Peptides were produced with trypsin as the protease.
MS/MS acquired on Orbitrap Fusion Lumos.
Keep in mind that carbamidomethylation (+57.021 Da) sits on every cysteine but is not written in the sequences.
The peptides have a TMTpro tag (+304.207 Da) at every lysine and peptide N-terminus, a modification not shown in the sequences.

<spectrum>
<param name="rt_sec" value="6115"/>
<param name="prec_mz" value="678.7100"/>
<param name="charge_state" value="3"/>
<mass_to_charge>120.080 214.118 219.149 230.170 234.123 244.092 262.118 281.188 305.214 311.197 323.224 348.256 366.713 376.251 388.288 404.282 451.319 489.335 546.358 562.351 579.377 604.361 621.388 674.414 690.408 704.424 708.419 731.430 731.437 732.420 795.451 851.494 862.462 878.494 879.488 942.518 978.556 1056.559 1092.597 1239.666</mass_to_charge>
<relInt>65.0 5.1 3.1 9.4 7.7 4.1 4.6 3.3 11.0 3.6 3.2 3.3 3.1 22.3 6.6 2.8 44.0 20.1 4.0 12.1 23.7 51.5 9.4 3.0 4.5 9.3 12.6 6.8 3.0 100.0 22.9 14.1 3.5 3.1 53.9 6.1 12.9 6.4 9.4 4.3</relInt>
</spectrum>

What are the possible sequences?
ALDQFVNFSEQK
Confidence in the match: very high

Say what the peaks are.
mz,ion
120.080,imm F
214.118,internal-VN
234.123,internal-NF-CO
244.092,internal-DQ
262.118,internal-NF
305.214,whole tag
348.256,a1
376.251,b1
451.319,y1
489.335,b2
562.351,y2-NH3
579.377,y2
604.361,b3
690.408,y3-H2O
704.424,a4
708.419,y3
732.420,b4
795.451,y4
851.494,a5
862.462,b5-NH3
879.488,b5
942.518,y5
978.556,b6
1056.559,y6
1092.597,b7
1239.666,b8

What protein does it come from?
Structural maintenance of chromosomes protein 3 (Smc3, Q9CW03), residues 986 to 997.

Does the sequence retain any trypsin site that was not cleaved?
Missed cleavages: none.

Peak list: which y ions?
y1, y2, y3, y4, y5 and y6.

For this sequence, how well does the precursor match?
m/z calculated: 678.7099. Resulting error: +0.1 ppm.